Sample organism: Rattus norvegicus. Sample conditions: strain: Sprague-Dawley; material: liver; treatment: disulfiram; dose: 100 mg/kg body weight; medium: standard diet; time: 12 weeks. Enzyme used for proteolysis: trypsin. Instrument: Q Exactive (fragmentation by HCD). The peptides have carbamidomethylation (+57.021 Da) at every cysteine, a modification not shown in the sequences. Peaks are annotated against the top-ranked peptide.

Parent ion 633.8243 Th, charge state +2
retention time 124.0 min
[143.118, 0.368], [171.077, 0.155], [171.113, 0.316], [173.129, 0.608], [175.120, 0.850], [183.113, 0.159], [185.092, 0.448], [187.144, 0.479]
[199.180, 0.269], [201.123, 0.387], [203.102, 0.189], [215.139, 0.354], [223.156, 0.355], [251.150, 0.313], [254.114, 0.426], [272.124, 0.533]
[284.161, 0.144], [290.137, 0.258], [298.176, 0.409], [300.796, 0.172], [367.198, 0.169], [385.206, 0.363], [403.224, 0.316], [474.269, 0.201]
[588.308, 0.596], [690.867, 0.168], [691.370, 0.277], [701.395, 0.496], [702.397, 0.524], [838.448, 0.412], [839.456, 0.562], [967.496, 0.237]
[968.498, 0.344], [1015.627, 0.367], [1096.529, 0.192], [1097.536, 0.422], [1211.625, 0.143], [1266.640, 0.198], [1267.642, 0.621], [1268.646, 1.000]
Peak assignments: 175.120 = y1+ | 403.224 = y3+ | 474.269 = y4+ | 588.308 = y5+ | 701.395 = y6+ | 838.448 = y7+ | 967.496 = y8+ | 1096.529 = y9+ | 171.113 = b2+ | 143.118 = a2+ | 1266.640 = precursor+
First choice: GLEEHLNALDR
ID confidence: 99%
Competing matches: -
Modified residues: none; Error: -1.9 ppm; Intensity explained: 28%; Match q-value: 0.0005; Organism: Rattus norvegicus; Precursor neutral mass: 1265.634 Da; Peptide ends: one end was not made by the enzyme; Order taken from the database: G1-L2, L9-D10